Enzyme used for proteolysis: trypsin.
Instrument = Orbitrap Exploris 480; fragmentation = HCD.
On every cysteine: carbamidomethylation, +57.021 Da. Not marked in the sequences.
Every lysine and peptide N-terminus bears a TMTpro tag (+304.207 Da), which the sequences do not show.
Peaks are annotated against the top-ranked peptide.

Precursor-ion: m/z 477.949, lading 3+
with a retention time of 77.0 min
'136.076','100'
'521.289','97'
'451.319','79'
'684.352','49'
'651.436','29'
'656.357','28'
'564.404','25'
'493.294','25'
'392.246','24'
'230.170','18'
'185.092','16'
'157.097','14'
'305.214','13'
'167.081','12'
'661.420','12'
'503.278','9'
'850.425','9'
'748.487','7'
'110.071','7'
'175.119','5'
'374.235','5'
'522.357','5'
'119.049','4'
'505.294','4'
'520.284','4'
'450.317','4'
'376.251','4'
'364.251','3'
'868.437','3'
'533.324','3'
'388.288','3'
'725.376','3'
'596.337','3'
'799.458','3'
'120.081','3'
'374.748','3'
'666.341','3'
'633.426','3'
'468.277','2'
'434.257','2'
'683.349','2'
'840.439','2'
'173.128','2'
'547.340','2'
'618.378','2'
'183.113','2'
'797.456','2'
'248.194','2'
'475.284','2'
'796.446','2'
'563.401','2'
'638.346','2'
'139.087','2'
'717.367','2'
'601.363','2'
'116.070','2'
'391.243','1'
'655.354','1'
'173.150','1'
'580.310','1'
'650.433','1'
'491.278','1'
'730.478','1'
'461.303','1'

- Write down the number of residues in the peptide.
  Residues: 7.

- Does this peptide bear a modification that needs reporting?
  The answer is no.

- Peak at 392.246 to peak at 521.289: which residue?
  Gap of 129.043 observed, consistent with residue mass 129.043 for glutamate (E).

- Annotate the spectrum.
  y_1 +K: 451.319
y_2 +I: 564.404
y_3 +S: 651.436
y_4 +P: 748.487
y_4++: 374.748
b_1 +S: 392.246
b_2 +E: 521.289
b_3 +Y: 684.352
b_5 +PS: 868.437
y_3-H2O: 633.426
y_4-H2O: 730.478
b_2-H2O: 503.278
b_3-H2O: 666.341
b_5-H2O: 850.425
a_1: 364.251
a_2: 493.294
a_3: 656.357
a_5: 840.439
PS-CO internal: 157.097
PS-H2O internal: 167.081
PS internal: 185.092
immonium Y: 136.076
intact tag: 305.214

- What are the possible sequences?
  1) SEYPSIK (0.99)

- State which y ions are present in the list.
  y1, y2, y3 and y4.

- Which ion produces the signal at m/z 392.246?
  The peak at m/z 392.246 is b_1: the first residue (S), charge 1+.